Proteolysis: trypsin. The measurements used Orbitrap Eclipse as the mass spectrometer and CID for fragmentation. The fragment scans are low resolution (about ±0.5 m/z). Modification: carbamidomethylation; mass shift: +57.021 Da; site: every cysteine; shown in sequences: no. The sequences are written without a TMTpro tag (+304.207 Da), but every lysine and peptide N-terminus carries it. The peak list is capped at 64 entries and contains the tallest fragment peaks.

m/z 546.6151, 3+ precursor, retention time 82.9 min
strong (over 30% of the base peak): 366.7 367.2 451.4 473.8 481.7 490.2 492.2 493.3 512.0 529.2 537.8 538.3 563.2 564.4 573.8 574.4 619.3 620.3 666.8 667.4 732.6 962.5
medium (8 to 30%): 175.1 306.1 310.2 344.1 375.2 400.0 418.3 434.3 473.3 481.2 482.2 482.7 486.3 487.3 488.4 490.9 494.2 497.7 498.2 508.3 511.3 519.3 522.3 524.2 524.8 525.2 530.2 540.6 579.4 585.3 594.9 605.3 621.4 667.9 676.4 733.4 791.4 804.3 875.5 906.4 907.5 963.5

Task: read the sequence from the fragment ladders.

The precursor appears at m/z 546.6151 with charge 3+; its neutral mass is 1636.823 Da.

Reading the y ions from the C-terminus, with water plus a proton (19.018) as the start:
y1 175.1: +156.1 = R
y2 306.1: +131.0 = M
y3 492.2: +186.1 = W
y4 563.2: +71.0 = A
y5 676.4: +113.2 = L/I
y6 791.4: +115.0 = D
y7 906.4: +115.0 = D
What remains between the final y ion and the whole peptide (MH+)? 731.4 = a stretch of undetermined residues

The b-ion series, read from the N-terminus, with a start of 1.007 (one proton):
b(n) 619.3: +618.3 = a gap, perhaps Q + W, after taking off the terminal +304.21
b(n) 962.5: +343.2 = a stretch of undetermined residues

The complement of y 906.4 lies 113.1 from b 619.3: L/I

These steps get as far as [618.3]LDDLAWMR, leaving the gaps open. Each L may be isoleucine.

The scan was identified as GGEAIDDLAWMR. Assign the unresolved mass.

[TMTpro]-GGEA accounts for the 618.3 gap (calc. 618.330).
Total: 1636.820 Da calculated, 1636.823 Da from the precursor.

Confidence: 99%
Ions assigned: 492.2 -> y3+ | 538.3 -> b8++ | 573.8 -> b9++ | 563.2 -> y4+ | 619.3 -> b4+ | 732.6 -> b11++ | 481.7 -> b7++ | 493.3 -> y3+ iso1 | 962.5 -> b7+ | 666.8 -> b10++ | 306.1 -> y2+ | 906.4 -> y7+ | 540.6 -> precursor-H2O+++ | 175.1 -> y1+ | 791.4 -> y6+ | 676.4 -> y5+